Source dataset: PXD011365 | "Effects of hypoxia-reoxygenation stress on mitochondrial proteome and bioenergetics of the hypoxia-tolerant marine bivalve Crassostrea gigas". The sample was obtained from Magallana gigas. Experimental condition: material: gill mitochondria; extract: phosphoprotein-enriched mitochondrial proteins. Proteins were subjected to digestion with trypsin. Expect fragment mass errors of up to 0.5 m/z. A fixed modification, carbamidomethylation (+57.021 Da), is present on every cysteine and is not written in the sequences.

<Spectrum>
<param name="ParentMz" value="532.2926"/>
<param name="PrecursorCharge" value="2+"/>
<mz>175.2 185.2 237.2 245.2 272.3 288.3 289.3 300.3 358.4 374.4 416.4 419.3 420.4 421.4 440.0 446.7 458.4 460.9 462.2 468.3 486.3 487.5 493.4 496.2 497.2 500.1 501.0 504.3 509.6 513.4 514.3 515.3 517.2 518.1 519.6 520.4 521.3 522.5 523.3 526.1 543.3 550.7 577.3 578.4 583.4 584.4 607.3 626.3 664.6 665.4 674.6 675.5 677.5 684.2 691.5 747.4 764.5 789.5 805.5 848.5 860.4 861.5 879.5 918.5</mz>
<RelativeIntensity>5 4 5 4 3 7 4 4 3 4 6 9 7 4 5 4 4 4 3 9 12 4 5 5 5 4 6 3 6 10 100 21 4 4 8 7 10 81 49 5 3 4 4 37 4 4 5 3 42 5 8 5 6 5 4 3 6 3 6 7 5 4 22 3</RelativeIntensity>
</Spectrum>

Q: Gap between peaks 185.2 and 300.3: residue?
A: The spacing comes out at 115.1. That corresponds to aspartate (D), residue mass 115.0.

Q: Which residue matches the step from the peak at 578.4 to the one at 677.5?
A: Difference 99.1, in line with valine (V) (residue mass 99.1).

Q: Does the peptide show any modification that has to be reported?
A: No reportable modification.

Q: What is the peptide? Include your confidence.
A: ALDSVGFVAGK, 99%

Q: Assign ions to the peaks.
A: 185.2 = b2, 272.3 = a3, 300.3 = b3, 374.4 = y4, 468.3 = b5-H2O, 486.3 = b5, 487.5 = b5 iso1, 504.3 = y5-NH3, 521.3 = y5, 543.3 = b6, 578.4 = y6, 677.5 = y7, 747.4 = y8-NH3, 764.5 = y8, 789.5 = b8, 860.4 = b9, 879.5 = y9

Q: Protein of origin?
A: Phosphoinositide phospholipase C (CGI_10010711, K1PR23), residues 132 to 142.

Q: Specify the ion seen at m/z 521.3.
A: That's y5 at m/z 521.3, in other words the last 5 residues (FVAGK), charge 1+.